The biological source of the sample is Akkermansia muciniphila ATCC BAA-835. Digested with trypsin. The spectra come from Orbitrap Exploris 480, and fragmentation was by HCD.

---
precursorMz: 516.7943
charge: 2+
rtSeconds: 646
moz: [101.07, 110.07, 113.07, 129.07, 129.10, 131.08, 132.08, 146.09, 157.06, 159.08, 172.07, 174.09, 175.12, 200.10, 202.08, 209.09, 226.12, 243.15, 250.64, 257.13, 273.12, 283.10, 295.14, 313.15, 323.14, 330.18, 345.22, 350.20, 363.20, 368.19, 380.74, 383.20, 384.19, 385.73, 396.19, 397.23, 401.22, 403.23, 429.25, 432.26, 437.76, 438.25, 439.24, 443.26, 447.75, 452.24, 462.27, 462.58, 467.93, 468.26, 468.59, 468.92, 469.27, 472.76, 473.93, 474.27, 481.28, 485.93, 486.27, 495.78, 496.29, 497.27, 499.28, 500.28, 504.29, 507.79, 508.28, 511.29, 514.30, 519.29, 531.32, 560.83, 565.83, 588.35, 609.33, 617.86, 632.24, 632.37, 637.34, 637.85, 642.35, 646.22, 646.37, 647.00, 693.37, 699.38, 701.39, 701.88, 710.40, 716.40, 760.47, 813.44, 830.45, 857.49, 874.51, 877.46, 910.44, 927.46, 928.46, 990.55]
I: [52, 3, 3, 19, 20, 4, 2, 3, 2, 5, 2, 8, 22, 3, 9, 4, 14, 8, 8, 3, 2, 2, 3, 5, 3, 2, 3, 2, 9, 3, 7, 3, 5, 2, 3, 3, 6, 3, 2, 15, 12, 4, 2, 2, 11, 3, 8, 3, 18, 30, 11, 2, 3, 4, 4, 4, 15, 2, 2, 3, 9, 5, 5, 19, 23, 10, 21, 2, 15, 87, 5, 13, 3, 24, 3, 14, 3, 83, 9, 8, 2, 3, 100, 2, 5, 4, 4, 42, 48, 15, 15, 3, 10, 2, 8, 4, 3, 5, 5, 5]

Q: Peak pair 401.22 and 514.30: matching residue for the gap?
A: The observed gap, 113.08, agrees with the residue mass of leucine or isoleucine (L/I), 113.08.

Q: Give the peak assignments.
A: 175.12 y1 +R; 363.20 y3 +ST; 462.27 y4 +V; 519.29 y5 +G; 632.37 y6 +L; 760.47 y7 +K; 380.74 y7(2+); 874.51 y8 +N; 437.76 y8(2+); 481.28 y9(2+) +S; 159.08 b2 +AS; 273.12 b3 +N; 401.22 b4 +K; 514.30 b5 +L; 857.49 y8-NH3; 429.25 y8-NH3(2+); 472.76 y9-NH3(2+); 383.20 b4-H2O; 384.19 b4-NH3; 496.29 b5-H2O; 497.27 b5-NH3; 131.08 a2; 507.79 precursor-H2O(2+); 508.28 precursor-NH3(2+); 330.18 internal SNK

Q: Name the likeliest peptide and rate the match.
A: ASNKLGVSTR (confidence 99%)

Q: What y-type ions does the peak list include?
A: y1, y3, y4, y5, y6, y7, y8 and y9.

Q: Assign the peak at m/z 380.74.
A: What appears at m/z 380.74 is y7(2+), namely the last 7 residues (KLGVSTR), charge 2+.

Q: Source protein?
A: Large ribosomal subunit protein uL16 (rplP, B2UMT2), residues 122 to 131.

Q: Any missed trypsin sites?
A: 1: after K4.